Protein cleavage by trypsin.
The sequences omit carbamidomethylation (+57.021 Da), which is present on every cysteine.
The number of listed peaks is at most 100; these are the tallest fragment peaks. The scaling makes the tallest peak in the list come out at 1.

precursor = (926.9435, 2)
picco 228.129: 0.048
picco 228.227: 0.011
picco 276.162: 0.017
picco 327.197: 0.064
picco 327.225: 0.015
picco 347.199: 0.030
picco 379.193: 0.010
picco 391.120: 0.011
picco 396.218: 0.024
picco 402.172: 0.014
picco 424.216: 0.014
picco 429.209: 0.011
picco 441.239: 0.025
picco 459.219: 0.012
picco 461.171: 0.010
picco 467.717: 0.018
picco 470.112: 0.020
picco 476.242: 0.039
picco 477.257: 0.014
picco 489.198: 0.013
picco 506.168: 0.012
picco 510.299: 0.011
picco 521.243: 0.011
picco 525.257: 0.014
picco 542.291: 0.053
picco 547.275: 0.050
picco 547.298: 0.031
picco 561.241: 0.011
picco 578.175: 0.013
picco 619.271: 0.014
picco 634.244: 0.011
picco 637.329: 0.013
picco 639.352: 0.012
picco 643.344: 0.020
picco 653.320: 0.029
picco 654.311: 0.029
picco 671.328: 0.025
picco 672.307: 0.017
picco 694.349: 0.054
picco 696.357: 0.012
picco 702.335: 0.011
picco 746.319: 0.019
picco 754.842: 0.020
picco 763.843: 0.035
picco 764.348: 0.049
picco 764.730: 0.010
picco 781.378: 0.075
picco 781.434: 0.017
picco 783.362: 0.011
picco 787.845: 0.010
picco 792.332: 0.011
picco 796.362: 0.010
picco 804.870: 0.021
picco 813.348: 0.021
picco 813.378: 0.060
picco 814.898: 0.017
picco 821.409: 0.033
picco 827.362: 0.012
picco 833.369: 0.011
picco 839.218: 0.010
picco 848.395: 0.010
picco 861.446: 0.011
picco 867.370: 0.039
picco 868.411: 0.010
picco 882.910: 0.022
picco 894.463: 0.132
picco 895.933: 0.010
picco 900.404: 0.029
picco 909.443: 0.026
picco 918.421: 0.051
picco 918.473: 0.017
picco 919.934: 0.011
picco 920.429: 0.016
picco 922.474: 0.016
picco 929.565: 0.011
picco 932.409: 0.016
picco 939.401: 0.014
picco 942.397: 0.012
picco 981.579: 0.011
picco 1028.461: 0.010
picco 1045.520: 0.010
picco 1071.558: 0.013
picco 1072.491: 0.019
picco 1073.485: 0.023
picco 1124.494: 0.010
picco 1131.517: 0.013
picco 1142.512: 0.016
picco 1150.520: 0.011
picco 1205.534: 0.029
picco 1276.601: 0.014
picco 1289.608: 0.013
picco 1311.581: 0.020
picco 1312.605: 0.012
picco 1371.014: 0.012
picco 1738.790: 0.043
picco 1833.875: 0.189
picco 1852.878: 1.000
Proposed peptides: not identified
Measured neutral mass: 1851.872 Da